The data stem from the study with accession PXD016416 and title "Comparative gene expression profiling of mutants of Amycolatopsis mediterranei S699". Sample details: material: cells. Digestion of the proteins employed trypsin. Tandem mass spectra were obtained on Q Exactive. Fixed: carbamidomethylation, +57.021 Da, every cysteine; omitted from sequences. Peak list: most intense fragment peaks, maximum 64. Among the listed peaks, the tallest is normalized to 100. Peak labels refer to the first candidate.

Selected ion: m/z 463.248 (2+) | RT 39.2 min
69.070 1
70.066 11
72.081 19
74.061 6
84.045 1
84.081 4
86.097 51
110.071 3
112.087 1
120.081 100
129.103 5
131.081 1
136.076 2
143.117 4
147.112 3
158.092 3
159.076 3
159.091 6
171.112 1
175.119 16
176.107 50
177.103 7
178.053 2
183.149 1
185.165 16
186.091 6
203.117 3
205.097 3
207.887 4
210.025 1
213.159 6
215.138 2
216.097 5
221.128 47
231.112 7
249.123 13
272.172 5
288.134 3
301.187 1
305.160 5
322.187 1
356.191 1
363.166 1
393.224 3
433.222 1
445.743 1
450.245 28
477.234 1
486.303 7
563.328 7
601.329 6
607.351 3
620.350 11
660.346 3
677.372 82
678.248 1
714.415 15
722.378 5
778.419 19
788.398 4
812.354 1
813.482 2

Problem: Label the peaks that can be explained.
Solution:
m/z 175.12: y1 +R
m/z 322.19: y2 +F
m/z 393.22: y3 +A
m/z 450.25: y4 +G
m/z 563.33: y5 +L
m/z 620.35: y6 +G
m/z 677.37: y7 +G
m/z 778.42: y8 +T
m/z 249.12: b2 +FT
m/z 363.17: b4 +GG
m/z 158.09: y1-NH3
m/z 305.16: y2-NH3
m/z 433.22: y4-NH3
m/z 660.35: y7-NH3
m/z 231.11: b2-H2O
m/z 288.13: b3-H2O
m/z 221.13: a2
m/z 131.08: TG-CO internal
m/z 143.12: GL-CO internal
m/z 159.08: TG internal
m/z 171.11: GL internal
m/z 216.10: TGG internal
m/z 74.06: Imm-T
m/z 86.10: Imm-L/I
m/z 112.09: Imm-R-NH3
m/z 120.08: Imm-F

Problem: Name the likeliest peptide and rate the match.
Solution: FTGGLGAFR [secure, 99%]
Looks chimeric with: IVLDTLPR (2+, m/z 463.79): b2 213.16, y2 272.17, y4 486.30, y5 601.33, y6 714.42, y7 813.48